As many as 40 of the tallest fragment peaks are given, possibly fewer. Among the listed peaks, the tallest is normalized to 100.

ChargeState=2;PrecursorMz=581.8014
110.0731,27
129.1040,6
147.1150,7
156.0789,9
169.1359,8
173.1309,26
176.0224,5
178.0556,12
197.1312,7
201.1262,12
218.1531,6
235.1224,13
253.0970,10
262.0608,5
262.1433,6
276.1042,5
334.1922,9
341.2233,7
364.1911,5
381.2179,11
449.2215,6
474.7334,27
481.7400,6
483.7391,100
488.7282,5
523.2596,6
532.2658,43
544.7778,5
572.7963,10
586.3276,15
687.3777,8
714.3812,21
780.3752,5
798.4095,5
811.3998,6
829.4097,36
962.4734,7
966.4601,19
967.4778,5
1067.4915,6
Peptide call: SIM[Oxidation]QTPQVDK (prob. 99%)
Modified residues: oxidation on M3 | Formula: C48H83N13O18S | Precursor error: +15.7 ppm | Intensity explained: 20% | Cleavages seen: 5 of 9 | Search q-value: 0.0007 | Protein: Large ribosomal subunit protein uL5 (rplE, A0AAW9KBD3) | Protein's organism: Carnobacterium maltaromaticum | Observed mass: 1161.588 Da | Order not shown by the fragments: S1-I2, M3-Q4, P6-V8
Peak identities: 129.1040 y1-H2O; 147.1150 y1; 173.1309 a2; 201.1262 b2; 262.1433 y2; 481.7400 y8++; 572.7963 prec-H2O++; 586.3276 y5; 687.3777 y6; 798.4095 y7-NH3; 962.4734 y8

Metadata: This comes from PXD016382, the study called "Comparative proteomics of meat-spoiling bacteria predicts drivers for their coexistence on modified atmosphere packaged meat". Recorded for this sample: material: bacterial cells; medium: meat simulation medium; time: exponential growth phase. Proteolysis: trypsin. Acquired on Q Exactive HF-X with HCD.